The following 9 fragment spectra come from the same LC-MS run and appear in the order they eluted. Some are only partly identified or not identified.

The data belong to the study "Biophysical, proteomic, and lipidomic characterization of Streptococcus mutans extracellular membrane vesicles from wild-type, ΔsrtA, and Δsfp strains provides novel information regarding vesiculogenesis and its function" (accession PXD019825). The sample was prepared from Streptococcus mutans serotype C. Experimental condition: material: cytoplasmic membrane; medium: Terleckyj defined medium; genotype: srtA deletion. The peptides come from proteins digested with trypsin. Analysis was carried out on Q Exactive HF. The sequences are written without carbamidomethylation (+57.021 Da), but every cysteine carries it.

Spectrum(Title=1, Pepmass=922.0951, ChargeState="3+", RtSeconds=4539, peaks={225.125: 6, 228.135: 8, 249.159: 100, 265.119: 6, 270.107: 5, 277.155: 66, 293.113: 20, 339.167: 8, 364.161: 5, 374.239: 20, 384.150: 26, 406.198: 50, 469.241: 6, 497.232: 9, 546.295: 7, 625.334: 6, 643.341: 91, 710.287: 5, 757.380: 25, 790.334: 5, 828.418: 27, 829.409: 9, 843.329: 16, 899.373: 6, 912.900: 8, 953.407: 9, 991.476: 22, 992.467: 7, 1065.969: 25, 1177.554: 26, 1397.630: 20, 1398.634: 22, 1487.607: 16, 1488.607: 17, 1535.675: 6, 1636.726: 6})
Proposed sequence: not identified
Several fragments fit a peptide of similar m/z: LYELNPEHMTHGYWYANPGDNIK (3+, m/z 921.43): b(2) 277.155, y(3) 374.239, b(3) 406.198, y(6) 643.341, y(7) 757.380, y(8) 828.418

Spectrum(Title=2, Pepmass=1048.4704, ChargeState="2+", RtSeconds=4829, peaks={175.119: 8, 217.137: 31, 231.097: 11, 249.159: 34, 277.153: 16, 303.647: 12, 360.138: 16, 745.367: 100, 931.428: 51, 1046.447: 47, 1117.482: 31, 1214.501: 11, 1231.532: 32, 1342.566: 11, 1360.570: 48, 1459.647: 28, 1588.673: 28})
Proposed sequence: none found

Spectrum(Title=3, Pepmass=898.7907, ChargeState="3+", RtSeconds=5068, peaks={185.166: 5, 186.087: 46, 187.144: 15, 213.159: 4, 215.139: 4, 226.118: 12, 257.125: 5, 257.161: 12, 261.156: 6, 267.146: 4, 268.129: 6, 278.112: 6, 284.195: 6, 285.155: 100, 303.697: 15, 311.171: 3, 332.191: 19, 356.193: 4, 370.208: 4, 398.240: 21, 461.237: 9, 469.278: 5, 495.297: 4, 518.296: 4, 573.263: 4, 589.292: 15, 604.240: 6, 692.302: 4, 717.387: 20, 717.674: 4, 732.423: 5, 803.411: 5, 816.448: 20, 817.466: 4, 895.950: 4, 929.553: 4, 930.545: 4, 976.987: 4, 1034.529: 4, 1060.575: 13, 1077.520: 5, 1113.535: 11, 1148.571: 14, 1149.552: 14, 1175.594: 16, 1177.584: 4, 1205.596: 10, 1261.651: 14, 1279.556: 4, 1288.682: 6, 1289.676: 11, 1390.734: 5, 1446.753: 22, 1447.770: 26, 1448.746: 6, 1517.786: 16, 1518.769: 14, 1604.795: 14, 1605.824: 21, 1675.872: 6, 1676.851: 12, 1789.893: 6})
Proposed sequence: unassigned

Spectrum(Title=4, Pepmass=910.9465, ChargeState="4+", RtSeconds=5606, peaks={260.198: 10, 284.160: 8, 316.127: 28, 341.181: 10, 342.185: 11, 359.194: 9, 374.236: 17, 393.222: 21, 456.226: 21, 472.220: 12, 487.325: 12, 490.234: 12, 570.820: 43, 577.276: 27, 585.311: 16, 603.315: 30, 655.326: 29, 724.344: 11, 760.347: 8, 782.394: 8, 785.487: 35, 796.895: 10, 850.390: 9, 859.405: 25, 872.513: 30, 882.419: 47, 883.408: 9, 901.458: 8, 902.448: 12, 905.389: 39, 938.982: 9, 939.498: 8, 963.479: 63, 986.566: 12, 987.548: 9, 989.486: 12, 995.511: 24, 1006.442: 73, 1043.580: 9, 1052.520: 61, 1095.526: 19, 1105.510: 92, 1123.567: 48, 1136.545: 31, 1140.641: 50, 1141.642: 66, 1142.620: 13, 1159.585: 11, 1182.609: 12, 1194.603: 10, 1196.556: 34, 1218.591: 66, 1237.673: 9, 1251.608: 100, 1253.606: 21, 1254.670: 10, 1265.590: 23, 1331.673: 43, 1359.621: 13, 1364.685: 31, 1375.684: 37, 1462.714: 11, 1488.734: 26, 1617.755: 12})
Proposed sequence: unidentified

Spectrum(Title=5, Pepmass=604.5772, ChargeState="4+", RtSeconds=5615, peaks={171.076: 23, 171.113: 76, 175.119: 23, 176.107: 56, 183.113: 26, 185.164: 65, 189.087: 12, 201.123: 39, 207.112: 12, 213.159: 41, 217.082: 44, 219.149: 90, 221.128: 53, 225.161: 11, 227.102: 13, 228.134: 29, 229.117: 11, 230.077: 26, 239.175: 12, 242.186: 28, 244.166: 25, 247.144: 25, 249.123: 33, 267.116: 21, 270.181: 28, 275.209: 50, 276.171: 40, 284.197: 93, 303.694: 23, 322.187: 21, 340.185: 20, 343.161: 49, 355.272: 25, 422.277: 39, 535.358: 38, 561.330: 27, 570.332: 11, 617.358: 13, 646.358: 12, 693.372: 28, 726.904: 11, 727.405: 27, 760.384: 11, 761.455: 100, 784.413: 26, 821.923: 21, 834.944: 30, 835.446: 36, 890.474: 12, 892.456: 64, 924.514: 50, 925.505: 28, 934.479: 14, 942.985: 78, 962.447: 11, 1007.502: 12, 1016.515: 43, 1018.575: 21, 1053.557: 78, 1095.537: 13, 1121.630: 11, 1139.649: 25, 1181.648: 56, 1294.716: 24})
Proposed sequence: unknown

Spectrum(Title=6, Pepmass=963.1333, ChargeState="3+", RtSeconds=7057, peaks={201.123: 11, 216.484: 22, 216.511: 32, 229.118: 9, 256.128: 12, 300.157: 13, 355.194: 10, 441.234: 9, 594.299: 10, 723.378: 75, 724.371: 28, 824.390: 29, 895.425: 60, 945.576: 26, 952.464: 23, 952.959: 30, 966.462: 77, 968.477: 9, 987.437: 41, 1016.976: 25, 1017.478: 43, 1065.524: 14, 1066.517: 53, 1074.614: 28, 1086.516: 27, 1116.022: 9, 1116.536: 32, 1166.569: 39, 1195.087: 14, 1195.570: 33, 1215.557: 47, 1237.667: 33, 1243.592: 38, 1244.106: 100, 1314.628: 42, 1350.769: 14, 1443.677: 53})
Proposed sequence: unidentified

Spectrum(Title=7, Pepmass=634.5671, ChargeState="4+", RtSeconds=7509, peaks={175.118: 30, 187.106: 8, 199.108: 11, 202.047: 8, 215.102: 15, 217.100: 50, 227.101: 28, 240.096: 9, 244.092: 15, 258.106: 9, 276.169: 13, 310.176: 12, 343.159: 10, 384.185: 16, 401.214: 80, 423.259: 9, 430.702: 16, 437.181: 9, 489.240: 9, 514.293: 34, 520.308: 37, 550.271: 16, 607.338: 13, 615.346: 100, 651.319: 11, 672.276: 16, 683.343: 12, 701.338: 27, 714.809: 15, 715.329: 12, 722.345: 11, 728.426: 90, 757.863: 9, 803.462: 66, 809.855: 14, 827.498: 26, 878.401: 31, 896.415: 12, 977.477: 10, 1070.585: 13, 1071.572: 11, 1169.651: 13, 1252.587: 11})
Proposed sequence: no reliable match

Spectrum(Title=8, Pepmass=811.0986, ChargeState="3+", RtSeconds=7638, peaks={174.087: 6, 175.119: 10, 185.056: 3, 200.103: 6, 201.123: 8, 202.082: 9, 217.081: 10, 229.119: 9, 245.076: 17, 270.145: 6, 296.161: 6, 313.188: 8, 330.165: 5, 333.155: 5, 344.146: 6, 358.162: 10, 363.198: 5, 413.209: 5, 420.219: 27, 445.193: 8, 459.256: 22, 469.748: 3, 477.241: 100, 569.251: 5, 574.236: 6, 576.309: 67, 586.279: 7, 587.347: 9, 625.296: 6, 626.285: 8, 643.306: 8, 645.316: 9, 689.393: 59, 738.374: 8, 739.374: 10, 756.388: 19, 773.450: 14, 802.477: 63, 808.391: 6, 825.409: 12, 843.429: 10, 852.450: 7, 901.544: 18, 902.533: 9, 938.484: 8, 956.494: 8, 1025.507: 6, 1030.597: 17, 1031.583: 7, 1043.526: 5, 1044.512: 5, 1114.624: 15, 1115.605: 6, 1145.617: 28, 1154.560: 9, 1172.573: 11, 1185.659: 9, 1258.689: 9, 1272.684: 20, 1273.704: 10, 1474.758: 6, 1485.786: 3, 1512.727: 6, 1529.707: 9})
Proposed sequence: no reliable match
Several fragments fit a peptide of similar m/z: QALSDAGLSLSEIDEVILVGGSTR (3+, m/z 810.76): y(1) 175.119, b(2) 200.103, b(3) 313.188, y(3) 363.198, y(4) 420.219, y(5) 477.241, y(6) 576.309, b(6) 586.279, b(7) 643.306, y(7) 689.393, b(8) 756.388, y(8) 802.477, y(9) 901.544, y(11) 1145.617, b(12) 1172.573

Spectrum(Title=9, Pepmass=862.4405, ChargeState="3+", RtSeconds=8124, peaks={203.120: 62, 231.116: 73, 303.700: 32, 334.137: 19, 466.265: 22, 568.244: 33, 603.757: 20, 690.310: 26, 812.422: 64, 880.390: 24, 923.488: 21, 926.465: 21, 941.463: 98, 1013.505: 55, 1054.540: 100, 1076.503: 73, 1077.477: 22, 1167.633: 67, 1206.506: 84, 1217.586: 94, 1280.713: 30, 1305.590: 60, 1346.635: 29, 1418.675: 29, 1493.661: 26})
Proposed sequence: not identified